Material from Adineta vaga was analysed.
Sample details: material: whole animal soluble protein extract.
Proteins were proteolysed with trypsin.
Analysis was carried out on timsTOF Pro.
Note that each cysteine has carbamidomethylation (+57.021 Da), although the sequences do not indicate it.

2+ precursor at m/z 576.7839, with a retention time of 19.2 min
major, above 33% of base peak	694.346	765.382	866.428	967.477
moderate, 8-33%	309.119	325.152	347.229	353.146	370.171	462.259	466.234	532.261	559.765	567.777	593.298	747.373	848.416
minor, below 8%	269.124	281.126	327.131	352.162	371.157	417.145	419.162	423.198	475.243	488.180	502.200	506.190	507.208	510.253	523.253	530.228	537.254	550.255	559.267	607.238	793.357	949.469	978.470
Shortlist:
  ANTTATMDSIK: 0.99
Formula: C46H81N13O19S; Calculated monoisotopic mass: 1151.5492 Da; Precursor error: +3.5 ppm; Explained intensity: 73%; Cleavages seen: 7 of 10
Assigned peaks: b3-18 = 269.124; y3 = 347.229; b4-18 = 370.171; b4-17 = 371.157; ATMD internal = 419.162; y4 = 462.259; y10-18^2+ = 532.261; prec-18^2+ = 567.777; y5 = 593.298; y6 = 694.346; y7-18 = 747.373; y7 = 765.382; y8-18 = 848.416; y8 = 866.428; y9-18 = 949.469; y9 = 967.477